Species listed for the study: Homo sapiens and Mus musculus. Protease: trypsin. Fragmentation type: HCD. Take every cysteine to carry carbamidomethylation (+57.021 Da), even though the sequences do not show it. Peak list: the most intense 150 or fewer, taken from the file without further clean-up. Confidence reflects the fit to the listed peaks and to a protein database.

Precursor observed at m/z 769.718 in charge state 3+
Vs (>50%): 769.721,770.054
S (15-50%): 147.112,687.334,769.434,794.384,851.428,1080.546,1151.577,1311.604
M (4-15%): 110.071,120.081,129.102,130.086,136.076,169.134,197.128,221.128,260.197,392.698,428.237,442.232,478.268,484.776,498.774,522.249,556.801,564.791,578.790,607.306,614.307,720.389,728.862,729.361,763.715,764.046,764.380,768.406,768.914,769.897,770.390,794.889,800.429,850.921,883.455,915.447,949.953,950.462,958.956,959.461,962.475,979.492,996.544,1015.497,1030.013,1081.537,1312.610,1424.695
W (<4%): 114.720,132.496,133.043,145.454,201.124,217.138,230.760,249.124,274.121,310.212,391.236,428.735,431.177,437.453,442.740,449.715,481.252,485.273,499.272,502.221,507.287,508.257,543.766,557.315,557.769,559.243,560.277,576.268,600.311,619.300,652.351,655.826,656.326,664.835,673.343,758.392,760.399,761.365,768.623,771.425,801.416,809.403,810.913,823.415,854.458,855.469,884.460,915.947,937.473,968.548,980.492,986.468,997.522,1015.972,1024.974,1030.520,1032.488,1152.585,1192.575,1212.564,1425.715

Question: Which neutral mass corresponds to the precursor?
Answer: 2306.132 Da, found by subtracting 1.00728 from the m/z and multiplying the difference by 3.

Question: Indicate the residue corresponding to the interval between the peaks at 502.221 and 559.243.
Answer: The residue mass of glycine (G) is 57.021, which matches the gap of 57.022.

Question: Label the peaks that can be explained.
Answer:
* 129.102 = y1-H2O
* 130.086 = y1-NH3
* 133.043 = a1
* 147.112 = y1
* 169.134 = internal PV-CO
* 197.128 = internal PV
* 260.197 = y2
* 274.121 = internal IC
* 310.212 = internal PVI
* 391.236 = y3
* 392.698 = b7++
* 431.177 = b3
* 442.232 = b8++
* 478.268 = y4
* 481.252 = y8-H2O++
* 498.774 = b9++
* 499.272 = b9++ M+1
* 502.221 = b4
* 559.243 = b5
* 578.790 = b10++
* 607.306 = y5
* 614.307 = b11++
* 655.826 = b12-H2O++
* 656.326 = b12-H2O++ M+1
* 664.835 = b12++
* 687.334 = b6
* 720.389 = y6
* 728.862 = b13++
* 729.361 = b13++ M+1
* 763.715 = precursor-H2O+++
* 764.046 = precursor-H2O+++ M+1
* 764.380 = precursor-H2O+++ M+2
* 769.721 = precursor+++
* 770.054 = precursor+++ M+1
* 770.390 = precursor+++ M+2
* 794.384 = b14++
* 794.889 = b14++ M+1
* 810.913 = y14++
* 850.921 = b15++
* 851.428 = y7
* 883.455 = b8
* 884.460 = b8 M+1
* 915.447 = b16++
* 915.947 = b16++ M+1
* 949.953 = b17-H2O++
* 950.462 = b17-H2O++ M+1
* 958.956 = b17++
* 959.461 = b17++ M+1
* 962.475 = y8-NH3
* 968.548 = a9
* 979.492 = y8
* 980.492 = y8 M+1
* 996.544 = b9
* 1015.972 = b18-NH3++
* 1080.546 = y9
* 1151.577 = y10
* 1152.585 = y10 M+1
* 1311.604 = y11
* 1312.610 = y11 M+1
* 1424.695 = y12

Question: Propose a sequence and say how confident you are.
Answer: CNRAGKPVICATQMLESMIK (99%)